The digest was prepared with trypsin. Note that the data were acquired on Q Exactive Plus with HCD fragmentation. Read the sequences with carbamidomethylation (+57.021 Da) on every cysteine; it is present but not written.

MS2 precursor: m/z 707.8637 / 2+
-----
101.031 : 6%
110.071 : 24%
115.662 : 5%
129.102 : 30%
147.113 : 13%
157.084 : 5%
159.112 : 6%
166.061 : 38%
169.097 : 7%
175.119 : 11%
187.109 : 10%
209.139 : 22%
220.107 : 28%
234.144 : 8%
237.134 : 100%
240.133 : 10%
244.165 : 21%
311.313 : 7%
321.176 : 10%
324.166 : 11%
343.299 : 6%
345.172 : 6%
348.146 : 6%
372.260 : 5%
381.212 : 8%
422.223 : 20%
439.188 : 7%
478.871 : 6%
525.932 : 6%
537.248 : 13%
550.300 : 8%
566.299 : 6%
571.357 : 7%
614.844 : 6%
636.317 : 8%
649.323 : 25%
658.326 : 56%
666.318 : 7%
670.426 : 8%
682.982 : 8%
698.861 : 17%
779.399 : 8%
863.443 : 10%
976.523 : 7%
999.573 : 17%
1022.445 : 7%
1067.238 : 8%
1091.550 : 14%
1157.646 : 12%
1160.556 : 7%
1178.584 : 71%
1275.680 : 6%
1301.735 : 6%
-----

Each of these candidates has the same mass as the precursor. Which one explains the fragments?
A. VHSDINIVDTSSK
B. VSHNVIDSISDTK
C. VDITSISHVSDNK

Select A (VHSDINIVDTSSK). Matches (b and y ions) = 16 for A, 5 for B and 2 for C.

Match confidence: confident
Fragment assignments: y1 at 147.113; y2 at 234.144; y3 at 321.176; y4 at 422.223; y5 at 537.248; y6 at 636.317; y8 at 863.443; y9 at 976.523; y10 at 1091.550; y11 at 1178.584; y12++ at 658.326; b2 at 237.134; b3 at 324.166; b4 at 439.188; b6 at 666.318; b7 at 779.399; y1-H2O at 129.102; y12-H2O++ at 649.323; a2 at 209.139; parent-H2O++ at 698.861; Imm-H at 110.071
Further peaks fit a co-eluting peptide: VSASASELVQAKPK, charge 2, m/z 707.90; its peaks: y2 at 244.165; b4 at 345.172; y3 at 372.260; y5 at 571.357; y6 at 670.426; y9 at 999.573; y11 at 1157.646